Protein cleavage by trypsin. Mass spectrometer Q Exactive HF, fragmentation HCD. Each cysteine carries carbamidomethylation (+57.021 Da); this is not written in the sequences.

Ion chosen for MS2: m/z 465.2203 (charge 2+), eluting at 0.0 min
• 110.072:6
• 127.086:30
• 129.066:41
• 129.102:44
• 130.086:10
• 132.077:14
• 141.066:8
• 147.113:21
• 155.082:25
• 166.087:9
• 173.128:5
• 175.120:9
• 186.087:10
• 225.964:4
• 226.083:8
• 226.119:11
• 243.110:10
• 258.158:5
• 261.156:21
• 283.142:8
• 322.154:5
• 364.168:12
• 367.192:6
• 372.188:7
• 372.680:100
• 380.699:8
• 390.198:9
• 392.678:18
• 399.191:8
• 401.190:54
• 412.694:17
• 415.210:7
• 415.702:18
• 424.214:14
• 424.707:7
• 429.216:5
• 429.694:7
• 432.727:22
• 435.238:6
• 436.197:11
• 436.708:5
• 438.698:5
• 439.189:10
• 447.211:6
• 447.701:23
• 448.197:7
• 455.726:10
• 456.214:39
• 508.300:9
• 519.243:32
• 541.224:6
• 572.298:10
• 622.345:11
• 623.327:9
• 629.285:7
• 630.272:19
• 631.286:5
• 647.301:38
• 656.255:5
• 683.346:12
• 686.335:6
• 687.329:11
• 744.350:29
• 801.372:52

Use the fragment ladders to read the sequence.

A precursor at m/z 465.2203 with charge 2+ means a neutral mass of 928.426 Da.

y series, C-terminal residue first, counted from water plus a proton (19.018):
y1 147.113: +128.095 = K
y2 261.156: +114.043 = N
y3 390.198: +129.042 = E
y4 519.243: +129.045 = E
y5 647.301: +128.058 = Q
y6 744.350: +97.049 = P
y7 801.372: +57.022 = G
The whole peptide (MH+) lies 128.06 above the last y ion, matching a gap (could be Q, or A + G, in either order)

The b ions, taken from the N-terminus, build up from a proton (1.007):
b? 129.066: +128.059 = a gap (could be Q, or A + G, in either order)
b? 186.087: +57.021 = G
b? 283.142: +97.055 = P

From these steps alone: <128.059>GPQEENK.

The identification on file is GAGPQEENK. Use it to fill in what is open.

128.059 Da is GA, whose residues add up to 128.059.
The whole peptide comes to 928.425 Da, against 928.426 measured.

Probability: 0.99
Identified fragments: 127.086: int GP-CO | 129.066: b2 | 129.102: y1-H2O | 130.086: y1-NH3 | 147.113: y1 | 155.082: int GP | 186.087: b3 | 226.119: int PQ | 261.156: y2 | 283.142: b4 | 364.168: y6-NH3^2+ | 372.188: y3-H2O | 372.680: y6^2+ | 390.198: y3 | 392.678: y7-NH3^2+ | 401.190: y7^2+ | 436.708: y8^2+ | 456.214: prec-H2O^2+ | 519.243: y4 | 629.285: y5-H2O | 630.272: y5-NH3 | 647.301: y5 | 744.350: y6 | 801.372: y7